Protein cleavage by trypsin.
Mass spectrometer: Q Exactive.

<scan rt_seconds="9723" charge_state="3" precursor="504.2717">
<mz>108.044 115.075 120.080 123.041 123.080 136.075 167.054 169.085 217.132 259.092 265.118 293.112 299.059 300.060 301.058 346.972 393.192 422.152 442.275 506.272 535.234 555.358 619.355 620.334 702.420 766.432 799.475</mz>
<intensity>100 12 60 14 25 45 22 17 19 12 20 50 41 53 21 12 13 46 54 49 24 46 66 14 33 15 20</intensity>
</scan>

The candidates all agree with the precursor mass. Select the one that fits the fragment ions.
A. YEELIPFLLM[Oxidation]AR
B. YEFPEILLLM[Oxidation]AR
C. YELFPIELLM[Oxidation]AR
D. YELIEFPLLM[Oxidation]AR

The answer is YEELIPFLLM[Oxidation]AR, option A.

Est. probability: 99%
Fragment assignments:
* 120.080 = imm(F)
* 136.075 = imm(Y)
* 259.092 = internal EE
* 265.118 = a2
* 293.112 = b2
* 393.192 = y3
* 422.152 = b3
* 442.275 = y4-CH4SO
* 506.272 = y4
* 535.234 = b4
* 555.358 = y5-CH4SO
* 619.355 = y5
* 702.420 = y6-CH4SO
* 766.432 = y6
* 799.475 = y7-CH4SO